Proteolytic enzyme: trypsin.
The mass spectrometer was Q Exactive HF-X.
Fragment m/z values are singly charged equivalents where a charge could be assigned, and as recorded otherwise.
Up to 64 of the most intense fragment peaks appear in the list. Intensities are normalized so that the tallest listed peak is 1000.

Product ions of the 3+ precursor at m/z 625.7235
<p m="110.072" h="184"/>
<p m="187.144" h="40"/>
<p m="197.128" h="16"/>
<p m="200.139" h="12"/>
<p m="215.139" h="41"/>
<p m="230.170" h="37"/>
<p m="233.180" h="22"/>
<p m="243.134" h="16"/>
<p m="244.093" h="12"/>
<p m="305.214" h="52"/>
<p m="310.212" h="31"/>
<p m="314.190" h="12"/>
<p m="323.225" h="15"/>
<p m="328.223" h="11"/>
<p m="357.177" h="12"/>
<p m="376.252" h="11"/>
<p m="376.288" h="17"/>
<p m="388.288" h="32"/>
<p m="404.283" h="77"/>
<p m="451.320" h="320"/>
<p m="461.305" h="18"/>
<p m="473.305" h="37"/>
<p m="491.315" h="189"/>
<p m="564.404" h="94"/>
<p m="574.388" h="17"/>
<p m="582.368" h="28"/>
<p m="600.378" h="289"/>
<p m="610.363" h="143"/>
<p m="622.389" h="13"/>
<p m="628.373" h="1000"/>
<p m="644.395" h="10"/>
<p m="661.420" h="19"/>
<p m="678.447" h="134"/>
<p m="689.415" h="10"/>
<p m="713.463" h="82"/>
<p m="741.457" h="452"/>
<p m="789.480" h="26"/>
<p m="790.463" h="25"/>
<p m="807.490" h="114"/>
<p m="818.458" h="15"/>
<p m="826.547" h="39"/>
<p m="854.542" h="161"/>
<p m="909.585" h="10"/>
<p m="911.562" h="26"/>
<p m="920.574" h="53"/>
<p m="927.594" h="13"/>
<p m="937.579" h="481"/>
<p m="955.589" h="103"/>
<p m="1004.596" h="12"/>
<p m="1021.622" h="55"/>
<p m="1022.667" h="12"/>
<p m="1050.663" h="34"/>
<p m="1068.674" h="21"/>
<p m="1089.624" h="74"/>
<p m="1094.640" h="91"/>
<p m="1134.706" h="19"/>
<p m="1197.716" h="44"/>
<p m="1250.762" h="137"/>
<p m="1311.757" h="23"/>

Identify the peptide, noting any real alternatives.
[TMTpro]-VSHLLTLENIK[TMTpro] (prob. 99%)

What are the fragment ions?
110.072 [Imm-H]; 187.144 [internal-LT-28]; 197.128 [internal-LT-18]; 215.139 [internal-LT]; 243.134 [internal-LE]; 244.093 [internal-EN]; 305.214 [tag ion]; 310.212 [internal-LLT-18]; 328.223 [internal-LLT]; 357.177 [internal-LEN]; 376.288 [a1]; 404.283 [b1]; 451.320 [y1]; 473.305 [b2-18]; 491.315 [b2]; 564.404 [y2]; 600.378 [a3]; 610.363 [b3-18]; 628.373 [b3]; 661.420 [y3-17]; 678.447 [y3]; 713.463 [a4]; 741.457 [b4]; 789.480 [y4-18]; 790.463 [y4-17]; 807.490 [y4]; 826.547 [a5]; 854.542 [b5]; 920.574 [y5]; 927.594 [a6]; 937.579 [b6-18]; 955.589 [b6]; 1004.596 [y6-17]; 1021.622 [y6]; 1050.663 [b7-18]; 1068.674 [b7]; 1134.706 [y7]; 1197.716 [b8]; 1311.757 [b9]

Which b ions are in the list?
b1, b2, b3, b4, b5, b6, b7, b8 and b9.

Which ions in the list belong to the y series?
y1, y2, y3, y4, y5, y6 and y7.

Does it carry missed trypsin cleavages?
It has none.

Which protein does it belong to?
ADP-ribosylation factor-like protein 6 (ARL6, A0A9F5IY52), residues 143 to 153.